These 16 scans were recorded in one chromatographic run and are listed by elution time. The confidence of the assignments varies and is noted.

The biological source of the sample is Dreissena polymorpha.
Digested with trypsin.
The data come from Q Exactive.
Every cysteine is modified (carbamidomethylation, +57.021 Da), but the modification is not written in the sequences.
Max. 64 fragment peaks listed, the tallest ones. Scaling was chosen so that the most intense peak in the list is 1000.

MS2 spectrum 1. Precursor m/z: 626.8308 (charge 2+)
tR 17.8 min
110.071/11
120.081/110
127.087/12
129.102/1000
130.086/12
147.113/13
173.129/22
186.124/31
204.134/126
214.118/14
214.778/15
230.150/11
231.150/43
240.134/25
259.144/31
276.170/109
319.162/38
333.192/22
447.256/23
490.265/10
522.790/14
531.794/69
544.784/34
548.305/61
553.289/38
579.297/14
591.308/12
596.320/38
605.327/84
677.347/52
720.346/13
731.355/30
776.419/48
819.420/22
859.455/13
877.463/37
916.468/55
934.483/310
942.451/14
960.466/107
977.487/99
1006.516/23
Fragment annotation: nothing assigned
ID: no reliable match

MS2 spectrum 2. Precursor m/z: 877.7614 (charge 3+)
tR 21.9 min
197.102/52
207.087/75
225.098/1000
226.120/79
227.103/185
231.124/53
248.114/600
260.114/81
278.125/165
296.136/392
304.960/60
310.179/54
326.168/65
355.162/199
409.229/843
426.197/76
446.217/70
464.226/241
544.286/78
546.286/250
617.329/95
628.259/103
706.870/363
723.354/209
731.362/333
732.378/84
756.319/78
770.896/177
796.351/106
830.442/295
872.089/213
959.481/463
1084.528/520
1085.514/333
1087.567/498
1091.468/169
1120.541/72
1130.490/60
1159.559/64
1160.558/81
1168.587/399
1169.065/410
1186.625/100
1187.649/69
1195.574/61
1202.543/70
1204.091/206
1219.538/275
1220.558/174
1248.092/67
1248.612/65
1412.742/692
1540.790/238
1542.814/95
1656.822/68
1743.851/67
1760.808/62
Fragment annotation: 409.229 is y3, 546.286 is y4, 617.329 is y5, 731.362 is y6, 830.442 is y7, 959.481 is y8, 1087.567 is y9, 544.286 is y9²⁺, 1186.625 is y10, 1412.742 is y12, 706.870 is y12²⁺, 1540.790 is y14, 770.896 is y14²⁺, 1084.528 is y20²⁺, 1168.587 is y22²⁺, 1204.091 is y23²⁺, 225.098 is b2, 296.136 is b3, 197.102 is b4²⁺, 464.226 is b5, 1091.468 is b11, 1219.538 is b13, 1160.558 is b23²⁺, 1159.559 is y22-H2O²⁺, 1195.574 is y23-NH3²⁺, 207.087 is b2-H2O, 278.125 is b3-H2O, 446.217 is b5-H2O, 1130.490 is b12-H2O, 1220.558 is b24-NH3²⁺, 872.089 is p-NH3³⁺, 226.120 is int(PQ), 227.103 is int(PE), 326.168 is int(PEV), 355.162 is int(PQE), 426.197 is int(APQE), 628.259 is int(PQEASN[Deamidated])
ID: HSAPAPQEASN[Deamidated]GAPEVKEVNAHPHR - 98%
Formula: C111H171N37O38 | Intensity explained: 78% | Protein's organism: Dreissena polymorpha

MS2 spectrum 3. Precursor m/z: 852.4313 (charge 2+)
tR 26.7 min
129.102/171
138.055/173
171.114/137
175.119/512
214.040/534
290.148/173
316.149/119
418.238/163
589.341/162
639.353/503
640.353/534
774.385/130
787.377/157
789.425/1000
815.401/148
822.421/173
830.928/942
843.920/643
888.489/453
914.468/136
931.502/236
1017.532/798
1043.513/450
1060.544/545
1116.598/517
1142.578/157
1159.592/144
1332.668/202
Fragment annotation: 175.119 is y1, 290.148 is y2, 418.238 is y3, 789.425 is y6, 888.489 is y7, 1017.532 is y8, 1116.598 is y9, 1332.668 is y11, 774.385 is y14²⁺, 129.102 is a1, 843.920 is p-NH3²⁺, 316.149 is int(SEV)
ID: [Carbamyl]-IGGTSEVEVNEKKDR - 65% / IGGTSEVEVNEK[Carbamyl]KDR - 10%

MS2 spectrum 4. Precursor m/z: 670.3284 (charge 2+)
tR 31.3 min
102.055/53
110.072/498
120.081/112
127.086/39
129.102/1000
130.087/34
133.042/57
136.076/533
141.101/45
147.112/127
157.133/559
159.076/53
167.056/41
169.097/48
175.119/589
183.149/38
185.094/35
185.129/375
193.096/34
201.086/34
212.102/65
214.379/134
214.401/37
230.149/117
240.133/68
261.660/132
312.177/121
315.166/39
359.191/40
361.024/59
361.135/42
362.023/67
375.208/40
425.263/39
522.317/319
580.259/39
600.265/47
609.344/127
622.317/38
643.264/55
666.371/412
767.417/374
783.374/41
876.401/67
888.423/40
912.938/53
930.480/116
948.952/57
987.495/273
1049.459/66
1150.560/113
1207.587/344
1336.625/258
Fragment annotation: 175.119 is y1, 312.177 is y2, 425.263 is y3, 522.317 is y4, 609.344 is y5, 666.371 is y6, 767.417 is y7, 930.480 is y8, 987.495 is y9, 1150.560 is y10, 1207.587 is y11, 375.208 is y7-H2O²⁺, 102.055 is a1, 159.076 is a2, 1336.625 is p, 110.072 is imm. H, 136.076 is imm. Y
ID: EGYGYTGSPIHR isolated at M+3 - 90%
Formula: C59H85N17O19 | Intensity explained: 52% | Protein's organism: Dreissena polymorpha

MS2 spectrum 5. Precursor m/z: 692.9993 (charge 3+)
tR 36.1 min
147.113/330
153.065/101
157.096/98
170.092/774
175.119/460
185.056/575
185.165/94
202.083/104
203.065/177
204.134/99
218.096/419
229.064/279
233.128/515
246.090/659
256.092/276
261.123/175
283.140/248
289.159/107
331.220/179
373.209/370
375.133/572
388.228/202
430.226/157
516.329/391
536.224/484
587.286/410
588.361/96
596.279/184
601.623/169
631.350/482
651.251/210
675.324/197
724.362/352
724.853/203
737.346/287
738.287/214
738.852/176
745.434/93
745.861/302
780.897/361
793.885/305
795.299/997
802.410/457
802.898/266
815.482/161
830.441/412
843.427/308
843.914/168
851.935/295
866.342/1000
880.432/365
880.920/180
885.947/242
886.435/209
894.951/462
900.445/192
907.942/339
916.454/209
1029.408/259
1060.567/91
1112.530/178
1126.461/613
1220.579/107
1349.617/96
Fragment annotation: 175.119 is y1, 331.220 is y2, 745.861 is y12²⁺, 802.410 is y13²⁺, 851.935 is y14²⁺, 916.454 is y15²⁺, 246.090 is b2, 375.133 is b3, 587.286 is b5, 737.346 is y12-NH3²⁺, 793.885 is y13-NH3²⁺, 843.427 is y14-NH3²⁺, 907.942 is y15-NH3²⁺, 229.064 is b2-NH3, 218.096 is a2
ID: NMEVISNVSYHGDK[Carbamyl]ERR - 25%

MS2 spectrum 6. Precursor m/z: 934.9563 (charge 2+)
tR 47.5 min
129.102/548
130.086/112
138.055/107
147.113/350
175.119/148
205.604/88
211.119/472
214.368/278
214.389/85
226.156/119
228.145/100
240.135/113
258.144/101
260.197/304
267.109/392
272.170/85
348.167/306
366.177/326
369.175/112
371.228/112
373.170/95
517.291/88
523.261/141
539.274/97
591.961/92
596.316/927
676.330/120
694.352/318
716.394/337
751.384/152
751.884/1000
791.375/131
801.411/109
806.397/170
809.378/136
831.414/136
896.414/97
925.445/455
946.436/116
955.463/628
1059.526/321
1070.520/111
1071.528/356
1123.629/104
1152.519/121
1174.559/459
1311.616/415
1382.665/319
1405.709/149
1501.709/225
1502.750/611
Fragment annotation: 147.113 is y1, 260.197 is y2, 517.291 is y4, 716.394 is y6, 831.414 is y7, 946.436 is y8, 1059.526 is y9, 1174.559 is y10, 1311.616 is y11, 1382.665 is y12, 258.144 is b2, 373.170 is b3, 694.352 is b6, 809.378 is b7, 1152.519 is b10, 129.102 is y1-H2O, 130.086 is y1-NH3, 371.228 is y3-H2O, 240.135 is b2-H2O, 539.274 is b5-H2O, 791.375 is b7-H2O, 925.445 is p-H2O²⁺, 366.177 is int(HDL)
ID: EKDLAHDLDDAQQELK isolated at M+1 - 99%
Formula: C78H126N22O31 | Intensity explained: 43% | Protein's organism: Dreissena polymorpha

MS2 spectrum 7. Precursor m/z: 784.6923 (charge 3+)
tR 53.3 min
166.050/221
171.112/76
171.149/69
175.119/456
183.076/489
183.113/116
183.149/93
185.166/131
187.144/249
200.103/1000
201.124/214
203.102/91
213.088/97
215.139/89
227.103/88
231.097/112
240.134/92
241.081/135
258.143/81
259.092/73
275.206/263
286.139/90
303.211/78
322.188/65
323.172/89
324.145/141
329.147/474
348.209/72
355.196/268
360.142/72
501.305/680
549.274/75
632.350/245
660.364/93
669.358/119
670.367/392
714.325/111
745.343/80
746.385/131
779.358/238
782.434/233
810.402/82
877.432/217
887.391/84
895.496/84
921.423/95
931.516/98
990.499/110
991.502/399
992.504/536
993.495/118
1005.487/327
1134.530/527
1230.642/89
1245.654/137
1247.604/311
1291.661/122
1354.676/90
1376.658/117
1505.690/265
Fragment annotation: 275.206 is y2, 501.305 is y4, 632.350 is y5, 746.385 is y6, 877.432 is y7, 1005.487 is y8, 1134.530 is y9, 1247.604 is y10, 1376.658 is y11, 1505.690 is y12, 200.103 is b2, 329.147 is b3, 183.076 is b2-NH3, 203.102 is int(TE-CO), 213.088 is int(TE-H2O), 227.103 is int(PE), 231.097 is int(TE), 241.081 is int(EE-H2O), 259.092 is int(EE), 286.139 is int(EVG), 355.196 is int(PEK), 360.142 is int(TEE)
ID: AQEVGMTEEEIEQMNMPEKK isolated at M+1 - 99%
Formula: C96H159N25O37S3 | Intensity explained: 52% | Protein's organism: Dreissena polymorpha

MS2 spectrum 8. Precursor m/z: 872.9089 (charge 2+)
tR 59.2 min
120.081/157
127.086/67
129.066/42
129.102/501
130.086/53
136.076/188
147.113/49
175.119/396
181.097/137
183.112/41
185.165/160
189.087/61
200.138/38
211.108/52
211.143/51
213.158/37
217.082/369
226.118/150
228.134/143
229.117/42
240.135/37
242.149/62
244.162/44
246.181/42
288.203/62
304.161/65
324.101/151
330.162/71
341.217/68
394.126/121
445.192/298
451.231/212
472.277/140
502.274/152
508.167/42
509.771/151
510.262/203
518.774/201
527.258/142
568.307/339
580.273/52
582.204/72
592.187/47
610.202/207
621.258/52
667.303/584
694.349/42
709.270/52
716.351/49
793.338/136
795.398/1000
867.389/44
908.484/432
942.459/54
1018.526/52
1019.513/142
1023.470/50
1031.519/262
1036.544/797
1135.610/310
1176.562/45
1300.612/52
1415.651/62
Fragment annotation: 175.119 is y1, 304.161 is y2, 451.231 is y3, 580.273 is y4, 667.303 is y5, 795.398 is y6, 942.459 is y7, 1415.651 is y11, 217.082 is b2, 330.162 is b3, 445.192 is b4, 527.258 is y8-NH3²⁺, 189.087 is a2, 120.081 is imm. F
ID: SEIDMVQFKSEFER - 75%

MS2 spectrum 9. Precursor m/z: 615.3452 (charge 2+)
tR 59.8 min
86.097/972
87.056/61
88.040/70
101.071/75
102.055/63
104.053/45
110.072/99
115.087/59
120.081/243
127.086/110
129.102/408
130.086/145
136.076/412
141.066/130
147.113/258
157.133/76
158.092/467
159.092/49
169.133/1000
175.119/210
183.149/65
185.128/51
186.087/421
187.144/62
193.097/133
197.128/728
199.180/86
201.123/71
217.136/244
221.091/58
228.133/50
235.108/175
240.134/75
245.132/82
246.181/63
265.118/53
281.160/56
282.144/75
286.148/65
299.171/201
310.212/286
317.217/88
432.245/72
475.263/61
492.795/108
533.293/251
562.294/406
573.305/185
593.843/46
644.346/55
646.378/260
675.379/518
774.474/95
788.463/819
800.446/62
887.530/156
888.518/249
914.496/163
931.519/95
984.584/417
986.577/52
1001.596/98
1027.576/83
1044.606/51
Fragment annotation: 147.113 is y1, 246.181 is y2, 317.217 is y3, 432.245 is y4, 533.293 is y5, 646.378 is y6, 931.519 is y8, 1044.606 is y9, 186.087 is b2, 299.171 is b3, 129.102 is y1-H2O, 130.086 is y1-NH3, 800.446 is y7-NH3, 914.496 is y8-NH3, 1027.576 is y9-NH3, 281.160 is b3-H2O, 282.144 is b3-NH3, 87.056 is a1, 158.092 is a2, 86.097 is imm. L/I, 88.040 is imm. D
ID: NALNK[Carbamyl]LTDAVK - 90%
Formula: C52H92N16O18 | Intensity explained: 35% | Protein's organism: Dreissena polymorpha

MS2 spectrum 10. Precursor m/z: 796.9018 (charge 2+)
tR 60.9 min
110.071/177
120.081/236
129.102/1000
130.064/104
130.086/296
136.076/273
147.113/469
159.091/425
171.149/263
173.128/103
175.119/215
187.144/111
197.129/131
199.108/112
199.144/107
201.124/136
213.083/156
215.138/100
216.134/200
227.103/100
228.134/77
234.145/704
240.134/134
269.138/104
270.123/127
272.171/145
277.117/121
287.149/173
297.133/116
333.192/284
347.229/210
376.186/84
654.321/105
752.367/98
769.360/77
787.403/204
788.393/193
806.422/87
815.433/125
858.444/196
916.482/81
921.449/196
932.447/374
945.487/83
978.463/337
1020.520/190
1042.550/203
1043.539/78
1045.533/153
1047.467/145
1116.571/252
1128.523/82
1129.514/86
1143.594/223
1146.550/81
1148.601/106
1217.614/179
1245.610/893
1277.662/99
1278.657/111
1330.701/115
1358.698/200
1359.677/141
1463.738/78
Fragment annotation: 147.113 is y1, 333.192 is y2, 806.422 is y6, 921.449 is y7, 1020.520 is y8, 1277.662 is y10, 1463.738 is y11, 129.102 is y1-H2O, 130.086 is y1-NH3, 297.133 is b2-H2O, 654.321 is b5-NH3, 1128.523 is b9-H2O, 287.149 is a2, 159.091 is imm. W, 1278.657 is y10 isotope
ID: QWEKVDTMQLWK isolated at M+1 - 99%
Formula: C73H110N18O20S | Intensity explained: 30% | Protein's organism: Dreissena polymorpha

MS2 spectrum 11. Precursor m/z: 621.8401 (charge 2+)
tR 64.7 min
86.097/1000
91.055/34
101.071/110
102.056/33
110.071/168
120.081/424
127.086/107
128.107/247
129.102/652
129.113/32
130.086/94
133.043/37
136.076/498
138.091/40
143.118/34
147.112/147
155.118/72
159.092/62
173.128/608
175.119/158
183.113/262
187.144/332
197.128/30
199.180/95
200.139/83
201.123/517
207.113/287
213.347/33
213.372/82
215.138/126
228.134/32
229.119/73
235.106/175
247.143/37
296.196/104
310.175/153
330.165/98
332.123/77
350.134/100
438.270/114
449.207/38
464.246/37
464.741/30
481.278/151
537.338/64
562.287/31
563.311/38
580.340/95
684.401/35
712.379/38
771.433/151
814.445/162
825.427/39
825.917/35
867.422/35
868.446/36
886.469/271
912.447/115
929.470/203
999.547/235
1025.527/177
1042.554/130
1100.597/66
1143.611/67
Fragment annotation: 147.112 is y1, 310.175 is y2, 481.278 is y3, 580.340 is y4, 814.445 is y6, 929.470 is y7, 1042.554 is y8, 1143.611 is y9, 201.123 is b2, 129.102 is y1-H2O, 130.086 is y1-NH3, 464.246 is y3-NH3, 912.447 is y7-NH3, 1025.527 is y8-NH3, 183.113 is b2-H2O, 296.196 is b3-H2O, 173.128 is a2, 187.144 is int(TL-CO), 197.128 is int(TL-H2O), 207.113 is int(SF-CO), 215.138 is int(TL), 229.119 is int(LD), 235.106 is int(SF), 247.143 is int(FV), 330.165 is int(TLD), 332.123 is int(DSF-H2O), 350.134 is int(DSF), 86.097 is imm. L/I, 120.081 is imm. F, 136.076 is imm. Y
ID: VTLDSFVK[Carbamyl]YK - 90%
Formula: C58H91N13O17 | Intensity explained: 72% | Protein's organism: Dreissena polymorpha

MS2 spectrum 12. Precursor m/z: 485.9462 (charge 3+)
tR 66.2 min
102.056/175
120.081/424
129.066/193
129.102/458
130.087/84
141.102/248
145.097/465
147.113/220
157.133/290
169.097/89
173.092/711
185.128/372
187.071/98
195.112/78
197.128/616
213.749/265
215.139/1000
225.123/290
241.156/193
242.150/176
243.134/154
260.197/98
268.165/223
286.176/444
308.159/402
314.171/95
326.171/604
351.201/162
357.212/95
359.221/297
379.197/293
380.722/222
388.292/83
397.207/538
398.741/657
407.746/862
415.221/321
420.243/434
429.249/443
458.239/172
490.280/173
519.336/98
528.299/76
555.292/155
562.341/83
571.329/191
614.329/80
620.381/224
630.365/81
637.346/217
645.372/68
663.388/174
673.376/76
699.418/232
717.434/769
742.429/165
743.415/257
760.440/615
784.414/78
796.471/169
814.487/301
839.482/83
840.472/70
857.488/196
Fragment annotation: 147.113 is y1, 260.197 is y2, 562.341 is y4, 663.388 is y5, 760.440 is y6, 380.722 is y6²⁺, 857.488 is y7, 429.249 is y7²⁺, 243.134 is b2, 415.221 is b4, 528.299 is b5, 129.102 is y1-H2O, 130.087 is y1-NH3, 645.372 is y5-H2O, 742.429 is y6-H2O, 743.415 is y6-NH3, 839.482 is y7-H2O, 840.472 is y7-NH3, 420.243 is y7-H2O²⁺, 225.123 is b2-H2O, 326.171 is b3-H2O, 397.207 is b4-H2O, 102.056 is a1, 215.139 is a2, 268.165 is int(ITA-H2O), 286.176 is int(ITA), 357.212 is int(TALA)
ID: EITALAPPTMK[Carbamyl]IK - 85%
Formula: C65H114N16O19S | Intensity explained: 43%

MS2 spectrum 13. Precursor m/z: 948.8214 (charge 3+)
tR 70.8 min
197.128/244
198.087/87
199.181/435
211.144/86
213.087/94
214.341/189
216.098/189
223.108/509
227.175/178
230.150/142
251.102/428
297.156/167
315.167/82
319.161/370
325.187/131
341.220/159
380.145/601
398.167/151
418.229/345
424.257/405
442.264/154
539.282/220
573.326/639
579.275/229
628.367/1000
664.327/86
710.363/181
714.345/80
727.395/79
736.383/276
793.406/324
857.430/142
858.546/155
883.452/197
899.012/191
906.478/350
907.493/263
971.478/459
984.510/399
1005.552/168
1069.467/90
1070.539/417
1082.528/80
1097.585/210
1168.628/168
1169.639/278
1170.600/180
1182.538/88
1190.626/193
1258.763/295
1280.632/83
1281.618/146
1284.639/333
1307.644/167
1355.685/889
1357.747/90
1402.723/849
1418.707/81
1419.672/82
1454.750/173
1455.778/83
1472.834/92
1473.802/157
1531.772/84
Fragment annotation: 573.326 is y5, 736.383 is y6, 883.452 is y7, 984.510 is y8, 1097.585 is y9, 1168.628 is y10, 1531.772 is y13, 230.150 is b2, 424.257 is b4, 971.478 is b18-H2O²⁺, 1169.639 is y10 isotope
ID: TKPPTLTEAKEDDFTAITFYPDLTK isolated at M+2 - 90%
Formula: C130H200N28O43 | Intensity explained: 20% | Protein's organism: Dreissena polymorpha

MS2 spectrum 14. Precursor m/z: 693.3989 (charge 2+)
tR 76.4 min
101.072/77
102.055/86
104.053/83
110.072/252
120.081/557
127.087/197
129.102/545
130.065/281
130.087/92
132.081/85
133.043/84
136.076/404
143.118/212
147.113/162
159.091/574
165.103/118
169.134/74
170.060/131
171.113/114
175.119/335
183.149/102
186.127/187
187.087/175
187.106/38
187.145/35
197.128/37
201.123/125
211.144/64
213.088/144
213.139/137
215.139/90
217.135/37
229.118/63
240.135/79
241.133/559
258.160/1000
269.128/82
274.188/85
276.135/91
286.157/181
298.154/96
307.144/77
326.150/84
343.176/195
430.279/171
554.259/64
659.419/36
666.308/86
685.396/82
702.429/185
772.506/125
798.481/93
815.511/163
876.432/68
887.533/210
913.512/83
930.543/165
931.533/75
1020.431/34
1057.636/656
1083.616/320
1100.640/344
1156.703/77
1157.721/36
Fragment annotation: 175.119 is y1, 274.188 is y2, 430.279 is y4, 702.429 is y6, 815.511 is y7, 930.543 is y8, 1100.640 is y10, 286.157 is b2, 343.176 is b3, 685.396 is y6-NH3, 798.481 is y7-NH3, 913.512 is y8-NH3, 1083.616 is y10-NH3, 258.160 is a2, 159.091 is imm. W
ID: WVGLDLTK[Carbamyl]GVVR - 90%
Formula: C63H104N18O17 | Intensity explained: 35% | Protein's organism: Dreissena polymorpha

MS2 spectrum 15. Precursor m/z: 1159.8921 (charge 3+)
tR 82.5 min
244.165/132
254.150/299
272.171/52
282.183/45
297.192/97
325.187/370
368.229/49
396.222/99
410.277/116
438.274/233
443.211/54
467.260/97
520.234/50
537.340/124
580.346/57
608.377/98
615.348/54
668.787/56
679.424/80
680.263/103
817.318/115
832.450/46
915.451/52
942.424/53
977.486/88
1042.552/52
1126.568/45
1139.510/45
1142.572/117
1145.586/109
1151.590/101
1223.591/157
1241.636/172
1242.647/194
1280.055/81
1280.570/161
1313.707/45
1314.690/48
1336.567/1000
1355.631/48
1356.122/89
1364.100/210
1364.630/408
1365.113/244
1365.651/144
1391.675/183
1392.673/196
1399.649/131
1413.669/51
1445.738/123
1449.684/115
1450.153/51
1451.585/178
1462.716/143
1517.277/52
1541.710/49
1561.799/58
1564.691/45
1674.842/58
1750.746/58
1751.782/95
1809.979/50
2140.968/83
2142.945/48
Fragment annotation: 520.234 is y4, 680.263 is y5, 817.318 is y6, 1336.567 is y10, 668.787 is y10²⁺, 1451.585 is y11, 1564.691 is y12, 1750.746 is y13, 1280.570 is y20²⁺, 1364.630 is y22²⁺, 1449.684 is y24²⁺, 1541.710 is y26²⁺, 396.222 is b5, 467.260 is b6, 580.346 is b7, 679.424 is b8, 1355.631 is y22-H2O²⁺, 1356.122 is y22-NH3²⁺, 368.229 is a5, 254.150 is int(PGV), 282.183 is int(PAL), 325.187 is int(APGV), 438.274 is int(PGVAL), 537.340 is int(PGVALV)
ID: AAPGVALVAPAPALHN[Deamidated]FEWLDPFFQHCQGCR - 80%

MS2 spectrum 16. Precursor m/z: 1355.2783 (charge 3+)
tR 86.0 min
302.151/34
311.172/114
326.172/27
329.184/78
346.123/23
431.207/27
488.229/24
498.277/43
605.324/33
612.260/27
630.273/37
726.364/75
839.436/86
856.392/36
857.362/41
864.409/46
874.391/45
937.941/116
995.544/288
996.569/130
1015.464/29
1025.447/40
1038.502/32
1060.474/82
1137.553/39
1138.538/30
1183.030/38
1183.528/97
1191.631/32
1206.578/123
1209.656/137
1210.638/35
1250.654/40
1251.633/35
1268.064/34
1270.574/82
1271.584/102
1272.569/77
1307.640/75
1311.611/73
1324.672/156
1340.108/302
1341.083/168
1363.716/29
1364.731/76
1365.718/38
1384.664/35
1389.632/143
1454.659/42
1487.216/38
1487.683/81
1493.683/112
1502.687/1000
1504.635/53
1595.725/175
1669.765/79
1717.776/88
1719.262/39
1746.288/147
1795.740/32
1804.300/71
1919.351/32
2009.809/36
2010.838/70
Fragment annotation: 726.364 is y6, 839.436 is y7, 995.544 is y8, 498.277 is y8²⁺, 1209.656 is y10, 605.324 is y10²⁺, 1324.672 is y11, 864.409 is y16²⁺, 937.941 is y17²⁺, 1183.030 is y21²⁺, 1268.064 is y23²⁺, 1311.611 is y24²⁺, 1340.108 is y25²⁺, 1389.632 is y26²⁺, 1502.687 is y28²⁺, 1595.725 is y29²⁺, 1717.776 is y31²⁺, 1746.288 is y32²⁺, 329.184 is b3, 630.273 is b6, 874.391 is b8, 1060.474 is b9, 1669.765 is b31²⁺, 1191.631 is y10-H2O, 1307.640 is y11-NH3, 1493.683 is y28-H2O²⁺, 311.172 is b3-H2O, 612.260 is b6-H2O, 856.392 is b8-H2O, 857.362 is b8-NH3, 302.151 is int(GPF), 326.172 is int(PEV), 346.123 is int(TED), 431.207 is int(PFW), 488.229 is int(GPFW), 1183.528 is y21²⁺ isotope
ID: NLTEDGPFWPEVGSGICCGIFGSSGDDVDRLGFAM[Dioxidation]LR - 35%